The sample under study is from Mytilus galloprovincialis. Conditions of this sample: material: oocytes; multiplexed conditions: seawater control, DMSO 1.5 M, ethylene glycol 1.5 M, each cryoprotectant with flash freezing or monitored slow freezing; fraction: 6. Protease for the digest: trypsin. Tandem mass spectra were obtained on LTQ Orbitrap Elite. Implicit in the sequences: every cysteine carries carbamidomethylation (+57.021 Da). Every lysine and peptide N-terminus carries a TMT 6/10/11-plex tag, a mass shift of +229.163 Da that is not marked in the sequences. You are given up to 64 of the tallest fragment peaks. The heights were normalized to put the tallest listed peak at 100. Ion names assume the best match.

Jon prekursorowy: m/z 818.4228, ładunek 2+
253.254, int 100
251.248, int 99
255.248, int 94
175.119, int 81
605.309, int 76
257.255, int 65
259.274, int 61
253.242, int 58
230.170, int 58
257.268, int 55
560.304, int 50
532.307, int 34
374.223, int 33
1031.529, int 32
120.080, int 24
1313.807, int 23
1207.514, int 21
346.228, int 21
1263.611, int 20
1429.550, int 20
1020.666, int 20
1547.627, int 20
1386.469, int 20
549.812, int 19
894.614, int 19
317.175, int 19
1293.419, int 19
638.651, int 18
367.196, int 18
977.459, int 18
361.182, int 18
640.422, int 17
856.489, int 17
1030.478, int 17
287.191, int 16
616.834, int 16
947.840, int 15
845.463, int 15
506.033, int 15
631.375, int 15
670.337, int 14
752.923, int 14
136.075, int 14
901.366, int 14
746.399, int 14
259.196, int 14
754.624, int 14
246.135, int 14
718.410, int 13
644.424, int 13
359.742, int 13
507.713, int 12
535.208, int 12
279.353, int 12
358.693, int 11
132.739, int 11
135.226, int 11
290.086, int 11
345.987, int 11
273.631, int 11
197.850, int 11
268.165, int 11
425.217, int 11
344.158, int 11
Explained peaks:
y1 +R 175.12
y3 +AD 361.18
y5 +ML 605.31
y9 977.46
b1 +G 287.19
b2 +S 374.22
b3 +W 560.30
b5 +VS 746.40
b6 +V 845.46
b8 +AD 1031.53
y3-NH3 344.16
a1 259.20
a2 346.23
a3 532.31
a5 718.41
whole tag 230.17
Suggested sequence: GSWVSVADMLADR, 0.99
Formula: C68[13C]4H115N18[15N]O22S
Matched intensity: 30%
Backbone bonds with an ion: 9 of 12
From protein: Ion transport domain-containing protein (MGAL_10B009015, A0A8B6GIP7)
Location: 366-378
Taxon: Mytilus galloprovincialis
Measured neutral mass: 1634.831 Da
Order not fixed by the main ion series: A7-D8, M9-L10, A11-D12